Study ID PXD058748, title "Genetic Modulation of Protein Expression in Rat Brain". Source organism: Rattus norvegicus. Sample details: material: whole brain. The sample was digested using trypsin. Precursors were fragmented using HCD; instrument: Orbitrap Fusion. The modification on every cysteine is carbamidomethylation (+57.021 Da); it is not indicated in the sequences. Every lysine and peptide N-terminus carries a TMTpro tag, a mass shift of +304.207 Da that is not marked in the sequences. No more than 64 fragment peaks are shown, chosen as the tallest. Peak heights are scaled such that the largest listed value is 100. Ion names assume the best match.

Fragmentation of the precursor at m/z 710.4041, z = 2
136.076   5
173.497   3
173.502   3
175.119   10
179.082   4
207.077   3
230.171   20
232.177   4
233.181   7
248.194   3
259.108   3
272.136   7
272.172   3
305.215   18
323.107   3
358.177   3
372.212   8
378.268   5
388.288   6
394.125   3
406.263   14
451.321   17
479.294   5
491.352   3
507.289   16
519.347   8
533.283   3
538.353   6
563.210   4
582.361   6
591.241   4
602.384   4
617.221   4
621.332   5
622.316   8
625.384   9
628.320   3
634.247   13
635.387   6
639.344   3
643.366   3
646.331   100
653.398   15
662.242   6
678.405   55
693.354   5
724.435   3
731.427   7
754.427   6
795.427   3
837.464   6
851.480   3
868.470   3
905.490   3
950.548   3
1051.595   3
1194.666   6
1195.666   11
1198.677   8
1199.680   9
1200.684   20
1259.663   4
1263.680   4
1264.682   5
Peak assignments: 305.215: cleaved tag | 378.268: a1 | 406.263: b1 | 451.321: y1 | 491.352: a2 | 519.347: b2 | 538.353: y2 | 602.384: b3-64 | 625.384: y3 | 678.405: precursor-64^2+ | 731.427: b4-64 | 754.427: y4 | 795.427: b4 | 837.464: y5-64 | 905.490: b6-64 | 950.548: y6-64
Top candidate: TLM(ox)ESSK (probable, 90%)
Molecular formula: C48[13C]14H108N10[15N]4O20S
Theoretical neutral mass: 1418.7936 Da
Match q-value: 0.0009
Precursor neutral mass: 1418.794 Da